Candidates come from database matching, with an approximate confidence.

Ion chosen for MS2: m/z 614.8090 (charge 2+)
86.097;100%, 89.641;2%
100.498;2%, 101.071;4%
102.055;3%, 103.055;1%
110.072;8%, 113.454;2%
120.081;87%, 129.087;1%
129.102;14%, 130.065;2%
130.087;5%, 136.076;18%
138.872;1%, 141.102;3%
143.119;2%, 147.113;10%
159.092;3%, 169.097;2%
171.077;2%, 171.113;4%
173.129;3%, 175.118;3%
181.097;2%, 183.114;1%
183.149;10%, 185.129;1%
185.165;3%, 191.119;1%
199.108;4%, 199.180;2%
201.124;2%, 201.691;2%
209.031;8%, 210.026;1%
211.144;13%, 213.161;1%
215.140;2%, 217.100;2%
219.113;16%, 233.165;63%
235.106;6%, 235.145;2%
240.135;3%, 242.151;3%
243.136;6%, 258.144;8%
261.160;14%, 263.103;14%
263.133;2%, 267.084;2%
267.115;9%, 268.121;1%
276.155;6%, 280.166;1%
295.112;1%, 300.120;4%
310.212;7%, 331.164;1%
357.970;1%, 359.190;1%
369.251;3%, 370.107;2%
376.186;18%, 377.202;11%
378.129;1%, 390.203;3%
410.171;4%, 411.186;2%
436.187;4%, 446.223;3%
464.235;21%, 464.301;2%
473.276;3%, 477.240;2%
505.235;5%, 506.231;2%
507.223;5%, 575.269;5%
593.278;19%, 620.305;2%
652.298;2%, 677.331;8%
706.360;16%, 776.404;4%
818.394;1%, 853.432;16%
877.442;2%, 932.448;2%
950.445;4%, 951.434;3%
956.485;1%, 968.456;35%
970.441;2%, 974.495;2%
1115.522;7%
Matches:
#1 LFDFLESTEK - 99%
Elemental formula: C57H85N11O19
Monoisotopic mass: 1227.6023 Da
Observed mass: 1227.603 Da
Identified fragments:
  147.113 y(1)+
  276.155 y(2)+
  377.202 y(3)+
  464.235 y(4)+
  593.278 y(5)+
  706.360 y(6)+
  853.432 y(7)+
  968.456 y(8)+
  1115.522 y(9)+
  261.160 b(2)+
  376.186 b(3)+
  129.102 y(1)-H2O+
  130.087 y(1)-NH3+
  258.144 y(2)-H2O+
  359.190 y(3)-H2O+
  446.223 y(4)-H2O+
  575.269 y(5)-H2O+
  950.445 y(8)-H2O+
  951.434 y(8)-NH3+
  233.165 a(2)+
  215.140 internal-LE-CO
  235.106 internal-FD-CO
  243.136 internal-LE
  263.103 internal-FD
  390.203 internal-FLE
  410.171 internal-FDF
  86.097 imm(L/I)
  102.055 imm(E)
  120.081 imm(F)

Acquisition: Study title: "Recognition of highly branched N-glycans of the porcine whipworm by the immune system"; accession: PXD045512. The specimen is from Trichuris suis. Digestion: trypsin. Data acquired on Q Exactive.